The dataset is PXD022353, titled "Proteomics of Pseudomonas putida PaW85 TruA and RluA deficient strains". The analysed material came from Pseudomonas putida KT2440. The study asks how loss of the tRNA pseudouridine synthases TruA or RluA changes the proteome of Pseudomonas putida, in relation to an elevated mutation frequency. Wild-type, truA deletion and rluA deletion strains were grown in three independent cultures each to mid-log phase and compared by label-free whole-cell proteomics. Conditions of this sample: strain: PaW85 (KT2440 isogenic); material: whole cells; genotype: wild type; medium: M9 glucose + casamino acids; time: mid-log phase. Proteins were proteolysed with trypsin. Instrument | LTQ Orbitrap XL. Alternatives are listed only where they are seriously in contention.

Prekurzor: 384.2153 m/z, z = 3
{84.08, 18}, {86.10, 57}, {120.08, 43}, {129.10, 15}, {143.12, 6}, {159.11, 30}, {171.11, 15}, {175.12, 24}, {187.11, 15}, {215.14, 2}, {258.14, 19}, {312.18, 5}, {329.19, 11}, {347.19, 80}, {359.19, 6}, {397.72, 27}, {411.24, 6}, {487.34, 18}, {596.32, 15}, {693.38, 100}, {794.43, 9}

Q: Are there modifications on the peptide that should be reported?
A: No modifications to list.

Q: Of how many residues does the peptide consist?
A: Length: 11 residues.

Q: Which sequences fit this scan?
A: VSGLTPGQVHR - very high

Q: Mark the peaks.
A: 86.10 -> Imm-L/I, 143.12 -> int. GL-CO, 159.11 -> a2, 171.11 -> int. GL, 175.12 -> y1, 187.11 -> b2, 215.14 -> int. LT, 258.14 -> int. SGL, 312.18 -> y2, 347.19 -> y6(2+), 359.19 -> int. SGLT, 397.72 -> y7(2+), 411.24 -> y3, 596.32 -> y5, 693.38 -> y6, 794.43 -> y7